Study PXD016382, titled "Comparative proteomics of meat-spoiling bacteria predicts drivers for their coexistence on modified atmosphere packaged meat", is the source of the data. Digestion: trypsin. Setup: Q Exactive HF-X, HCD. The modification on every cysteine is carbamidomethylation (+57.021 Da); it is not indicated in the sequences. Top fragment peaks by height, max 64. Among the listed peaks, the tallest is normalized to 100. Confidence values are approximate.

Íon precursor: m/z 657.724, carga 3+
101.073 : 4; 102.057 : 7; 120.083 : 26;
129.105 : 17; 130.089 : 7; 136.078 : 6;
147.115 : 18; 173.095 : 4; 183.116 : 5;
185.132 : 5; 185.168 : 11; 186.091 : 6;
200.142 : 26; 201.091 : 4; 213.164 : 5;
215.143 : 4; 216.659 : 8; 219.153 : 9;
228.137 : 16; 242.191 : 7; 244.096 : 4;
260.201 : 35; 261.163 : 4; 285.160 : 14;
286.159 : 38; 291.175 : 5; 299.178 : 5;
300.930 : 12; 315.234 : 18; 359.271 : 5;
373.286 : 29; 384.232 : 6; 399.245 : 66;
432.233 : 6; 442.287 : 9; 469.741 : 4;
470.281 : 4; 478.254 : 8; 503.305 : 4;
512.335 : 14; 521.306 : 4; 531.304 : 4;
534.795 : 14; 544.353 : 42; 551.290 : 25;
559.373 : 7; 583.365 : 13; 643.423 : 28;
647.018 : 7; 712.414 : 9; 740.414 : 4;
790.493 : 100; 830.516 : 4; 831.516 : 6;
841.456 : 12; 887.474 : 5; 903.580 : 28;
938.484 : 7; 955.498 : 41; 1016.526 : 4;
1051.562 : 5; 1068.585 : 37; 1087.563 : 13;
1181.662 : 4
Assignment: KINNIEENLIFVGQVLK 99%
PTMs: none | Chemical formula: C90H151N23O26 | Cleavages seen: 13 of 16 | Precursor neutral mass: 1970.150 Da
Interpreted peaks: y1 at 147.115 | y2 at 260.201 | y3 at 359.271 | y5 at 544.353 | y6 at 643.423 | y7 at 790.493 | y8 at 903.580 | b2 at 242.191 | b4 at 470.281 | b5 at 583.365 | b6 at 712.414 | b7 at 841.456 | b8 at 955.498 | b8^2 at 478.254 | b9 at 1068.585 | b9^2 at 534.795 | b10 at 1181.662 | y1-18 at 129.105 | y1-17 at 130.089 | b8-17^2 at 469.741 | b9-17 at 1051.562 | a4 at 442.287 | int(VL-28) at 185.168 | int(GQ) at 186.091 | int(IN-28) at 200.142 | int(VL) at 213.164 | int(IN) at 228.137 | int(EN) at 244.096 | int(IF) at 261.163 | int(VGQ) at 285.160 | int(VGQV) at 384.232 | int(FVGQ) at 432.233 | immonium Q at 101.073 | immonium E at 102.057 | immonium F at 120.083